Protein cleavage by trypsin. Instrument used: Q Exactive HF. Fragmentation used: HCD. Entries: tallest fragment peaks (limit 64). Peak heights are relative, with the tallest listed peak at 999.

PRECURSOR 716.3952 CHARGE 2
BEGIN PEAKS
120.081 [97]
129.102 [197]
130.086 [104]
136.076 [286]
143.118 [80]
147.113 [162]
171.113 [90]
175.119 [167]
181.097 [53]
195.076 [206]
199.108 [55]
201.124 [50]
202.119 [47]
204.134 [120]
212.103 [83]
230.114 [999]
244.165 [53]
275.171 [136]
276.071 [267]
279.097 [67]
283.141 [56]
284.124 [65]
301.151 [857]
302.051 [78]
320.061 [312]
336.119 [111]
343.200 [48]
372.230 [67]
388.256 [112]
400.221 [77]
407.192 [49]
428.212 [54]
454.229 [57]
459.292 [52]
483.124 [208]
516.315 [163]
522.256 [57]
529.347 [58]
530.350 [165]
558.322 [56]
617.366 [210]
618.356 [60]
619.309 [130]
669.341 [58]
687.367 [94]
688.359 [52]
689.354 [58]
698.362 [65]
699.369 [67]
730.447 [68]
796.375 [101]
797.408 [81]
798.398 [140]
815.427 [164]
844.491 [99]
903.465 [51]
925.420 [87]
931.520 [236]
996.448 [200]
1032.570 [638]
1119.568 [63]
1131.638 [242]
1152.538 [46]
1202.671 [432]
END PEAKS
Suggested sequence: TQAVTSNLTGALAGK (high, 99%)
PTMs: none; Monoisotopic mass: 1430.7729 Da; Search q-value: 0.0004; Residues the ladder does not order: T1-Q2
Annotated peaks: 230.114 -> b2, 301.151 -> b3, 1032.570 -> y11, 1202.671 -> y13, 1131.638 -> y12, 931.520 -> y10, 617.366 -> y7, 129.102 -> y1-H2O, 815.427 -> b8, 516.315 -> y6, 147.113 -> y1, 798.398 -> b8-NH3, 275.171 -> y3, 204.134 -> y2, 388.256 -> y4, 130.086 -> y1-NH3, 844.491 -> y9, 171.113 -> internal AV, 212.103 -> b2-H2O, 797.408 -> b8-H2O, 143.118 -> internal AV-CO, 400.221 -> b4, 730.447 -> y8, 284.124 -> b3-NH3, 283.141 -> b3-H2O, 459.292 -> y5, 201.124 -> internal VT, 343.200 -> internal LTGA, 202.119 -> a2